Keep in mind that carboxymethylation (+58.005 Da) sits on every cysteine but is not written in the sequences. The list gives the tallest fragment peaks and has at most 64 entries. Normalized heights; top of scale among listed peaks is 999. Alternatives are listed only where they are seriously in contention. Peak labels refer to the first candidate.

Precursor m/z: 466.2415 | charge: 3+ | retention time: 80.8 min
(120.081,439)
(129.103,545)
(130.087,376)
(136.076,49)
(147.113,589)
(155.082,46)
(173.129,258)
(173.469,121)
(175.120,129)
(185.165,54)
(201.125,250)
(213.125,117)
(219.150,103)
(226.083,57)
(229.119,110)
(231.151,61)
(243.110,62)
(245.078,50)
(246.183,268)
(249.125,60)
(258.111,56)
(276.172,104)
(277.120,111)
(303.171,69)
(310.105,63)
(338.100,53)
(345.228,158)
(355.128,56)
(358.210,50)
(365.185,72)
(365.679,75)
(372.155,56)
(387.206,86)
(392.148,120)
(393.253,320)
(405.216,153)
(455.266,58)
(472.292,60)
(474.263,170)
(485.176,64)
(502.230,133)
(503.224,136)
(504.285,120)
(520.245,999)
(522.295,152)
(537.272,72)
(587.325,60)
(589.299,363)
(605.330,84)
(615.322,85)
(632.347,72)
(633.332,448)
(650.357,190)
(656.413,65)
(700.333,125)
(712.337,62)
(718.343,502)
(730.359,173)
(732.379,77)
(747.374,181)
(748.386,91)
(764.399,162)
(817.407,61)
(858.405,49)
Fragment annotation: 147.113 is y1+, 246.183 is y2+, 393.253 is y3+, 522.295 is y4+, 650.357 is y5+, 764.399 is y6+, 276.172 is b2+, 405.216 is b3+, 520.245 is b4+, 633.332 is b5+, 747.374 is b6+, 129.103 is y1-H2O+, 130.087 is y1-NH3+, 504.285 is y4-H2O+, 632.347 is y5-H2O+, 387.206 is b3-H2O+, 502.230 is b4-H2O+, 615.322 is b5-H2O+, 365.185 is b6-H2O++, 365.679 is b6-NH3++, 858.405 is b7-NH3+, 605.330 is a5+, 201.125 is int. DI-CO, 229.119 is int. DI, 243.110 is int. NQ, 245.078 is int. ED, 249.125 is int. FE-CO, 258.111 is int. QE, 277.120 is int. FE, 372.155 is int. NQE, 392.148 is int. FED, 120.081 is immonium F
Assignment: KFEDINQEFVK
Conf.: 99%
Other contenders: none in contention
Modifications: none | Monoisotopic mass: 1395.7034 Da | Precursor error: -0.5 ppm | Cleavages seen: 9 of 10 | Protein match: Uveal autoantigen with coiled-coil domains and ankyrin repeats (UACA, Q9BZF9) | Order not shown by the fragments: K1-F2

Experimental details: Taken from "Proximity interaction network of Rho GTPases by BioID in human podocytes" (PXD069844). Source organism: Homo sapiens. Recorded for this sample: material: immortalized podocytes, streptavidin pulldown; treatment: BioID bait Rac1; genotype: wild type. Proteins were subjected to digestion with trypsin. For these measurements the instrument was Orbitrap Fusion.